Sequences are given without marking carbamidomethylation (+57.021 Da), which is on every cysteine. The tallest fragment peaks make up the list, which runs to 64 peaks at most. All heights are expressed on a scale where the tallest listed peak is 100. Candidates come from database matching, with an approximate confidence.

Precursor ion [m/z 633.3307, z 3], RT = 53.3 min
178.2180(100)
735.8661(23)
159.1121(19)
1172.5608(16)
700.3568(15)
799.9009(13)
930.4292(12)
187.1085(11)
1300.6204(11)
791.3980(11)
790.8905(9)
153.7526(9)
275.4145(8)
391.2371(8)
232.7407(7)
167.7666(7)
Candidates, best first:
* SVLQAVQK[+114.0429]TDEGHPFK | almost certain
Monoisotopic mass: 1896.9694 Da
Bond coverage: 8 of 15
Taxon: Homo sapiens
Order not shown by the fragments: S1-V2, T9-H13, P14-K16
Explained peaks:
178.2180(100) ?
735.8661(23) y12++
159.1121(19) a2
1172.5608(16) y9
700.3568(15) y11++
799.9009(13) y13++
930.4292(12) y8
187.1085(11) b2
1300.6204(11) y10
791.3980(11) y13-NH3++
790.8905(9) y13-H2O++
153.7526(9) ?
275.4145(8) ?
391.2371(8) y3
232.7407(7) ?
167.7666(7) ?

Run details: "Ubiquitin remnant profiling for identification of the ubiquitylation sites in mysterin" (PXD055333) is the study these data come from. The sample analysed here came from Homo sapiens. Sample details: strain: HEK293T; material: cells; genotype: mysterin RING finger and ATPase mutant (H4014N/K2426A/K2775A) overexpression; extract: K-ε-GG ubiquitin remnant peptide enrichment. Cleavage enzyme: trypsin. The instrument was Orbitrap Fusion Lumos, and the fragmentation method was HCD.